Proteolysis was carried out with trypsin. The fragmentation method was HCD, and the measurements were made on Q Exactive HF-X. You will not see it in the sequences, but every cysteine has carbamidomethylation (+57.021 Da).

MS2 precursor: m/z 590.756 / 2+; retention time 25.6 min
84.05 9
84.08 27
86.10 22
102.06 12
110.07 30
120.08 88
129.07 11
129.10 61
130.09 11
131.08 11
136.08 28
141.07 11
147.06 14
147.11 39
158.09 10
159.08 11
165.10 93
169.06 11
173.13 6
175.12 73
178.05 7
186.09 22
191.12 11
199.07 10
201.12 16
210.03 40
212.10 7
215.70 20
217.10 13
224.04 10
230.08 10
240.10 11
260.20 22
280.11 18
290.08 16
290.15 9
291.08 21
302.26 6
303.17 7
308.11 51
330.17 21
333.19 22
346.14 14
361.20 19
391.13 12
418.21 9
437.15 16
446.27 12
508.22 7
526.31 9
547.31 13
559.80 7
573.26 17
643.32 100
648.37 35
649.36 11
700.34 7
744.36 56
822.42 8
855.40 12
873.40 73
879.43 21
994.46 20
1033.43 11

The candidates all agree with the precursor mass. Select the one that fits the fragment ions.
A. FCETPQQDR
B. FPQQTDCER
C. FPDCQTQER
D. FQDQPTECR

(A)
Count of matched b and y ions: 9 for A, 2 for B, 2 for C and 2 for D.

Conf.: near certain
Peak identities: 84.05 -> Imm-E-H2O, 102.06 -> Imm-E, 120.08 -> Imm-F, 158.09 -> y1-NH3, 175.12 -> y1, 280.11 -> a2, 290.15 -> y2, 308.11 -> b2, 391.13 -> int. CET, 418.21 -> y3, 437.15 -> b3, 508.22 -> y8-H2O 2+, 643.32 -> y5, 744.36 -> y6, 855.40 -> y7-H2O, 873.40 -> y7, 1033.43 -> y8